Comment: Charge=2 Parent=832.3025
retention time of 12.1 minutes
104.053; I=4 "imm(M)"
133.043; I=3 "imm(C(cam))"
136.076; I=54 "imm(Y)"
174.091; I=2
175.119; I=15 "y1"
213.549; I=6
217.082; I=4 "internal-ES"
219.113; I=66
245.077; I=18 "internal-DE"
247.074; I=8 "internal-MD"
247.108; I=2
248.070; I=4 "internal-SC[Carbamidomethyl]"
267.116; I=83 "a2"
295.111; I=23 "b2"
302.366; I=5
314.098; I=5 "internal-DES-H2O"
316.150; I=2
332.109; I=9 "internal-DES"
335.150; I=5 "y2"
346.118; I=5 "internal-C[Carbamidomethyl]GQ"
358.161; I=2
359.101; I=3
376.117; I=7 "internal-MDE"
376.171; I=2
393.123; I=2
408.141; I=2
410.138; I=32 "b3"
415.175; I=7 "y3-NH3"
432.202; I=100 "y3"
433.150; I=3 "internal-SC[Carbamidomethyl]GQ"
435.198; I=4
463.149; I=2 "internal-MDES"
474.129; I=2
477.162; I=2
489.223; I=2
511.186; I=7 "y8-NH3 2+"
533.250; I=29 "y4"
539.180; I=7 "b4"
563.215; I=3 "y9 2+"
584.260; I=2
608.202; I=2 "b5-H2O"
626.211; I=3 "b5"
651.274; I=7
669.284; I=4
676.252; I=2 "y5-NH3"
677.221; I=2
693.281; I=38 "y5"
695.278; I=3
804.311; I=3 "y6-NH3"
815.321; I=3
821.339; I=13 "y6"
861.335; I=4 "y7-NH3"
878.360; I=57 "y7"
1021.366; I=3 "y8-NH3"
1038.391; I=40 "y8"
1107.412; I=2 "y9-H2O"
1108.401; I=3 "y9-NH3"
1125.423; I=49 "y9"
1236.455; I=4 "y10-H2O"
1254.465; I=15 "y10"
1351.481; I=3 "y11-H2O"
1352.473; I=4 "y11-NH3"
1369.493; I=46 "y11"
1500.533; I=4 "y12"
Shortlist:
- YMDESC[Carbamidomethyl]GQC[Carbamidomethyl]TPC[Carbamidomethyl]R (0.99)
Mass error: +0.6 ppm
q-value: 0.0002
Measured neutral mass: 1662.590 Da
Specificity: one end was not made by the enzyme
Residues the ladder does not order: none

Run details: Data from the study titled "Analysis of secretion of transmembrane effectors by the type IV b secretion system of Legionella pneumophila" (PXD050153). The sample analysed here came from Legionella pneumophila. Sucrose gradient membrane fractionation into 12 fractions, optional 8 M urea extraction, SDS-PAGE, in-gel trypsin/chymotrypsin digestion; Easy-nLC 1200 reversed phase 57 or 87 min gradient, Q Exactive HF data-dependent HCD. Proteolysis was carried out with trypsin. MS/MS fragmentation: HCD.